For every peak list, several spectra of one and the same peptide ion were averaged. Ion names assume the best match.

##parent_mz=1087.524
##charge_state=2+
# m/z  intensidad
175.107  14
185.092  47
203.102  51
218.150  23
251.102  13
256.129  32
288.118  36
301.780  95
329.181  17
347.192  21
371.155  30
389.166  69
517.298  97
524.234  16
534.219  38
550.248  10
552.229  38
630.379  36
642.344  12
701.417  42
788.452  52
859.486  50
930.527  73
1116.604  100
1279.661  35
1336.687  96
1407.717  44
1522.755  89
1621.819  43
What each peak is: {"a2": 175.107, "b2-H2O": 185.092, "b2": 203.102, "y2": 218.150, "b3-H2O": 256.129, "int. TAD": 288.118, "y3-H2O": 329.181, "y3": 347.192, "b4-H2O": 371.155, "b4": 389.166, "a5": 524.234, "b5-H2O": 534.219, "b5": 552.229}
Leading candidate: TTADYVDAGYWAASAIK[Carbamyl]EAK
Confidence: very likely, 90%
Other contenders: none
Modified residues: carbamylation on K17
From protein: Phosphoserine aminotransferase (serC, P23721)
Position in protein: 92-111
Stretches of unproven order: A3-D4, V6-K17, A19-K20

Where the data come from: In terms of species, the sample is from Escherichia coli. Fragmented using HCD.